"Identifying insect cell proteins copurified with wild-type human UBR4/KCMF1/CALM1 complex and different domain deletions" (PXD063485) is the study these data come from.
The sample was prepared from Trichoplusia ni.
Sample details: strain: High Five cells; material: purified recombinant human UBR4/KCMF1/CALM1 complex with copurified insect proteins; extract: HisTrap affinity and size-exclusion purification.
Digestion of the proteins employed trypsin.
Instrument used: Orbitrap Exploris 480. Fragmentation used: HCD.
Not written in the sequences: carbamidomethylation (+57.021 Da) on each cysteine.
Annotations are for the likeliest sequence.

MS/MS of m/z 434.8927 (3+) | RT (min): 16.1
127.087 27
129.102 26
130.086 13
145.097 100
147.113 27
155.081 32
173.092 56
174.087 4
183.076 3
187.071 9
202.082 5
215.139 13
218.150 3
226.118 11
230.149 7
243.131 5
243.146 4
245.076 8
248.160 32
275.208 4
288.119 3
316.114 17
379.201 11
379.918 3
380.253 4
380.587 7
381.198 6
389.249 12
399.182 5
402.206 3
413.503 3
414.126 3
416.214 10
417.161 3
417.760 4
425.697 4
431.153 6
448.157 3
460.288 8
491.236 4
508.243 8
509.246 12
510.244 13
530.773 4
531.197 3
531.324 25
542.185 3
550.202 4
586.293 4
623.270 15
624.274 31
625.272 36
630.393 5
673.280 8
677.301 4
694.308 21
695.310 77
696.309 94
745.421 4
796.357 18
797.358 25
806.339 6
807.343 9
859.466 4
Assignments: y1+ +K (147.113), y2+ +K (275.208), y3+ +N (389.249), y4+ +A (460.288), y5+ +A (531.324), y6+ +V (630.393), y7+ +D (745.421), y8+ +N (859.466), y10++ +NS (530.773), b2+ +LE (243.131), b6+ (673.280), y1-H2O+ (129.102), y1-NH3+ (130.086), y11-H2O++ (586.293), a2+ (215.139)
Best candidate: LENSNDVAANKK
How sure: probable
Modified residues: none | Mass error: -1.0 ppm | Backbone bonds with an ion: 9 of 11 | From protein: FK506-binding protein (LOC113506553, A0A7E5WWH6) | Taxon: Trichoplusia ni | Order not fixed by the main ion series: L1-E2, N3-S4